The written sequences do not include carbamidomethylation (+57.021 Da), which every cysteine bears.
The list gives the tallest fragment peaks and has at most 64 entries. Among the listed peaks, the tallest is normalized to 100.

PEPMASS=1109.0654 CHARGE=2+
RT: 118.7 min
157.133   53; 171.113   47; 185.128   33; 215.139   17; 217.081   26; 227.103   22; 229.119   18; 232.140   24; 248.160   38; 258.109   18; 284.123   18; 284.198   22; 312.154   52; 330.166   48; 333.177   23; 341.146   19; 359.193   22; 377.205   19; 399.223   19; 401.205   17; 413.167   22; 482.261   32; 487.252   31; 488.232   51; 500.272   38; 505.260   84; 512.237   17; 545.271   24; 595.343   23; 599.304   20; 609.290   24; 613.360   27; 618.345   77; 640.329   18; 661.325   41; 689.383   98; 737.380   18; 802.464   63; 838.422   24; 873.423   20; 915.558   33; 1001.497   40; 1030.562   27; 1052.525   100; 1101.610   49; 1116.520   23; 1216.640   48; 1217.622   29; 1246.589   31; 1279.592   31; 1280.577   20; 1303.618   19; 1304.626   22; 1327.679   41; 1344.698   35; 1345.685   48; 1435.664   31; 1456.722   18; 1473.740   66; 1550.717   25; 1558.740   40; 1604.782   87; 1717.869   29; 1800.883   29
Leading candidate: AVLDTLMEQDADILAIQETK, 99%
Share of listed intensity explained: 66%
Backbone bonds with an ion: 16 of 19
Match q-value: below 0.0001
Precursor neutral mass: 2216.116 Da
Assigned peaks: 248.160 -> y2; 377.205 -> y3; 505.260 -> y4; 618.345 -> y5; 689.383 -> y6; 802.464 -> y7; 915.558 -> y8; 1101.610 -> y10; 1216.640 -> y11; 1344.698 -> y12; 1473.740 -> y13; 737.380 -> y13 2+; 1604.782 -> y14; 1717.869 -> y15; 171.113 -> b2; 284.198 -> b3; 399.223 -> b4; 500.272 -> b5; 613.360 -> b6; 1001.497 -> b9; 1116.520 -> b10; 359.193 -> y3-H2O; 487.252 -> y4-H2O; 488.232 -> y4-NH3; 1327.679 -> y12-NH3; 1456.722 -> y13-NH3; 1800.883 -> y16-H2O; 482.261 -> b5-H2O; 595.343 -> b6-H2O; 157.133 -> int. LA-CO; 185.128 -> int. LA; 215.139 -> int. TL; 217.081 -> int. DT; 229.119 -> int. LD; 258.109 -> int. EQ; 312.154 -> int. LDT-H2O; 330.166 -> int. LDT

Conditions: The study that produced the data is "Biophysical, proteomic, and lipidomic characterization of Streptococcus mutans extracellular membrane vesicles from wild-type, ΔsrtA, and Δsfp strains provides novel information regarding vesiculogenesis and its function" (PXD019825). The analysed material came from Streptococcus mutans serotype C. Experimental condition: material: cytoplasmic membrane; medium: Terleckyj defined medium; genotype: srtA deletion. The protease used was trypsin. Data acquired on Q Exactive HF.